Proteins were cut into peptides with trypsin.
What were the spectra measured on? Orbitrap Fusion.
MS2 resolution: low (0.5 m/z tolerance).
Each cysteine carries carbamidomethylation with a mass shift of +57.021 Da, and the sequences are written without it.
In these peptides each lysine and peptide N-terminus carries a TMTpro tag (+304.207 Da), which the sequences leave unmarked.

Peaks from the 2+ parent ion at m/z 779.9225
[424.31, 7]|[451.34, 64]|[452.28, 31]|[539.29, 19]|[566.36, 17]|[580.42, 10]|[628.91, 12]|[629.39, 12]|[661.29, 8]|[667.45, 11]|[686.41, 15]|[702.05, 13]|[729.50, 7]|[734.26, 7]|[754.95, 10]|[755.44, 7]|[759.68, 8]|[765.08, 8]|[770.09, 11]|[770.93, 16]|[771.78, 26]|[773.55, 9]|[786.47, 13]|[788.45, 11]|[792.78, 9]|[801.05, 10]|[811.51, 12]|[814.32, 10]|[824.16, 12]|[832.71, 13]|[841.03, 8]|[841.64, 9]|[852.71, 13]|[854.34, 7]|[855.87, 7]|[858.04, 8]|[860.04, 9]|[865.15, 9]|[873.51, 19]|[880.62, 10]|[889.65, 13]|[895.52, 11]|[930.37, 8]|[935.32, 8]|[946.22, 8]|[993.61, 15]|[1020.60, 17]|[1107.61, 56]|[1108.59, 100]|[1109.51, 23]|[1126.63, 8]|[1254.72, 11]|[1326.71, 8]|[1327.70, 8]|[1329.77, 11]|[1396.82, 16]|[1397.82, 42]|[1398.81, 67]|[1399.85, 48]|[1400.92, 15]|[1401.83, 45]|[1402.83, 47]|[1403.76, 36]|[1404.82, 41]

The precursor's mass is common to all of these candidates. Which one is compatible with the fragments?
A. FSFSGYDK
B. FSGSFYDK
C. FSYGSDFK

A, FSFSGYDK. b and y ion matches: 13 for A, 9 for B and 8 for C.

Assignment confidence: very high
Ions assigned: 451.34 y(1) +K, 566.36 y(2) +D, 729.50 y(3) +Y, 786.47 y(4) +G, 873.51 y(5) +S, 1020.60 y(6) +F, 1107.61 y(7) +S, 539.29 b(2) +FS, 686.41 b(3) +F, 773.55 b(4) +S, 993.61 b(6) +GY, 1108.59 b(7) +D, 755.44 b(4)-18, 424.31 a(1), 770.93 p-18^2+, 1109.51 b(7) 13C